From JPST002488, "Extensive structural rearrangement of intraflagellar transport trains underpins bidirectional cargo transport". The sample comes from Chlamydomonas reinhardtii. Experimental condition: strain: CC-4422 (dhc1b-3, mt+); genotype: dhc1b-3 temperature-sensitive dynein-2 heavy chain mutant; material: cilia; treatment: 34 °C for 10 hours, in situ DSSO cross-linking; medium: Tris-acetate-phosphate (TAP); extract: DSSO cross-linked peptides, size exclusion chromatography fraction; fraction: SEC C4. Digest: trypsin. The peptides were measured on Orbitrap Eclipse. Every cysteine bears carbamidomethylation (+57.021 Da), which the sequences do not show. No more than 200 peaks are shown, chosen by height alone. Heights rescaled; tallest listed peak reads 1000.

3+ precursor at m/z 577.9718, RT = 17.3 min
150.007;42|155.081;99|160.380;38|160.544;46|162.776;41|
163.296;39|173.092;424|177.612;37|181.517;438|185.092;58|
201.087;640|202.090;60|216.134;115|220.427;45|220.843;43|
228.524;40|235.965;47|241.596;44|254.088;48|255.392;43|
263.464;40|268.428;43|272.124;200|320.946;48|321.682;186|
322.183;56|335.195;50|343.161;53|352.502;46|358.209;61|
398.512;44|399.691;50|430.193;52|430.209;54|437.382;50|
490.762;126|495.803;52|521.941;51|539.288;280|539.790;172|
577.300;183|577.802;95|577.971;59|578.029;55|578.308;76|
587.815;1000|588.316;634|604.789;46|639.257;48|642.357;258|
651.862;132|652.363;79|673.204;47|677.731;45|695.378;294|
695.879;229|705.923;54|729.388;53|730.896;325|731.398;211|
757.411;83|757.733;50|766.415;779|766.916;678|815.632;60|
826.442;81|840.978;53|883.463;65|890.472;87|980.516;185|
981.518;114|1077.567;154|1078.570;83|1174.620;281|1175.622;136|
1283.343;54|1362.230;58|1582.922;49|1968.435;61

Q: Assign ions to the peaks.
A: 642.36 y6, 321.68 y6²⁺, 729.39 y7 +S, 826.44 y8 +P, 883.46 y9 +G, 980.52 y10 +P, 490.76 y10²⁺, 1077.57 y11 +P, 539.29 y11²⁺, 1174.62 y12 +P, 587.82 y12²⁺, 651.86 y13²⁺ +K, 695.38 y14²⁺ +S, 730.90 y15²⁺ +A, 766.42 y16²⁺ +A, 201.09 b2 +AE, 272.12 b3 +A, 343.16 b4 +A, 430.19 b5 +S, 757.41 y16-H2O²⁺, 173.09 a2, 577.97 precursor³⁺, 155.08 internal PG, 185.09 internal PS, 216.13 internal SK, 358.21 internal AASK, 202.09 b2 isotope, 322.18 y6²⁺ isotope, 539.79 y11²⁺ isotope, 578.31 precursor³⁺ isotope, 588.32 y12²⁺ isotope, 652.36 y13²⁺ isotope, 695.88 y14²⁺ isotope, 731.40 y15²⁺ isotope, 766.92 y16²⁺ isotope, 981.52 y10 isotope, 1078.57 y11 isotope, 1175.62 y12 isotope

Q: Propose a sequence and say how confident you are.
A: AEAASKPPPGPSPEVAAR
Probability correct: 0.99
Runners-up: none

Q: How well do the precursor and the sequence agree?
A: The deviation from the calculated m/z of 577.9723 is -0.9 ppm.